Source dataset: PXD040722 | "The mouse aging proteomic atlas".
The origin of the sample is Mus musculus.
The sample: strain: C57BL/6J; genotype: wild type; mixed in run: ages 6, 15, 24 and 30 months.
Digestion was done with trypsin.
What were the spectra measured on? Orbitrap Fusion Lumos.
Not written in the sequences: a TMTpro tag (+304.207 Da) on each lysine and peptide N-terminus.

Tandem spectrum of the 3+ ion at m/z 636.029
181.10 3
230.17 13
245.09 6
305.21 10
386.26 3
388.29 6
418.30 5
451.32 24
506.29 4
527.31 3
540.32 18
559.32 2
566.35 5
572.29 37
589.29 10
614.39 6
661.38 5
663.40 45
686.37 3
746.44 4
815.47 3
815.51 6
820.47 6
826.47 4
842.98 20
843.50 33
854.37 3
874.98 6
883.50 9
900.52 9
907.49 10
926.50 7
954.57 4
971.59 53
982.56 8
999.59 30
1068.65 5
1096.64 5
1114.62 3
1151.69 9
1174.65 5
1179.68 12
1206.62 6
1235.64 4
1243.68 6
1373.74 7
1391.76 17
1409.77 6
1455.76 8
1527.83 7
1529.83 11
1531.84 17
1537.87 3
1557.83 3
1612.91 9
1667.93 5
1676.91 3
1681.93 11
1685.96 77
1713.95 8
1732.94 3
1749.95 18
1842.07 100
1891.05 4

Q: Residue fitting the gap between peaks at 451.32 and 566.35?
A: They sit 115.03 apart, and that matches aspartate (D) (residue mass 115.03).

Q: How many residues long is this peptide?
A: The peptide is 12 residues long.

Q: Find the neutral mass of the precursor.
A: First m/z − 1.00728, then × 3: 1905.065 Da.

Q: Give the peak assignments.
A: 451.32 = y1 +K, 566.35 = y2 +D, 663.40 = y3 +P, 907.49 = y5 +PM[+15.9949], 418.30 = b1 +L, 843.50 = b5, 900.52 = b6 +G, 999.59 = b7 +V, 1096.64 = b8 +P, 1243.68 = b9 +M[+15.9949], 1455.76 = b11 +PD, 746.44 = y4-CH4SO, 614.39 = b3-NH3, 826.47 = b5-NH3, 883.50 = b6-NH3, 982.56 = b7-NH3, 1179.68 = b9-CH4SO, 1391.76 = b11-CH4SO, 815.51 = a5, 971.59 = a7, 1068.65 = a8, 305.21 = tag ion

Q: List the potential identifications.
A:
1. LGRPDGVPM[+15.9949]PDK - 0.95

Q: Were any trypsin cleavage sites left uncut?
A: Missed sites: 0.

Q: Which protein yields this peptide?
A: Phosphoglycerate kinase 1 (Pgk1, P09411), residues 64 to 75.

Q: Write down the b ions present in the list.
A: b1, b5, b6, b7, b8, b9 and b11.

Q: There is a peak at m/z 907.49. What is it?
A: The peak at m/z 907.49 is the ion y5, which here means the last 5 residues (PMPDK), charge 1+.